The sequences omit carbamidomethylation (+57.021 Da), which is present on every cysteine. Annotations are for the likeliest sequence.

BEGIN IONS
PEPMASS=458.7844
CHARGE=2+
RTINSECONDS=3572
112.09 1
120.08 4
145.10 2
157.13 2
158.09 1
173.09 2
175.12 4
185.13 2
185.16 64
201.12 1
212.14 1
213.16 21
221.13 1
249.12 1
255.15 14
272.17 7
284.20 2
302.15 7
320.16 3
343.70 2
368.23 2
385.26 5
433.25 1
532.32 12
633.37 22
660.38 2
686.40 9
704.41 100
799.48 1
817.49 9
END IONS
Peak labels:
175.12: y1
272.17: y2
385.26: y3
532.32: y4
633.37: y5
704.41: y6
817.49: y7
213.16: b2
284.20: b3
158.09: y1-NH3
255.15: y2-NH3
368.23: y3-NH3
686.40: y6-H2O
343.70: y6-H2O++
799.48: y7-H2O
185.16: a2
145.10: AT-CO internal
157.13: IA-CO internal
173.09: AT internal
185.13: IA internal
221.13: TF-CO internal
249.12: TF internal
302.15: ATF-H2O internal
320.16: ATF internal
433.25: IATF internal
112.09: imm R-NH3
120.08: imm F
Sequences that fit:
1. VIATFLPR: 0.99
Mods: none
Formula: C44H73N11O10
Share of listed intensity explained: 99%
Bond coverage: 7 of 7

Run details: enzyme=trypsin. Mass spectrometer Orbitrap Exploris 480, fragmentation HCD.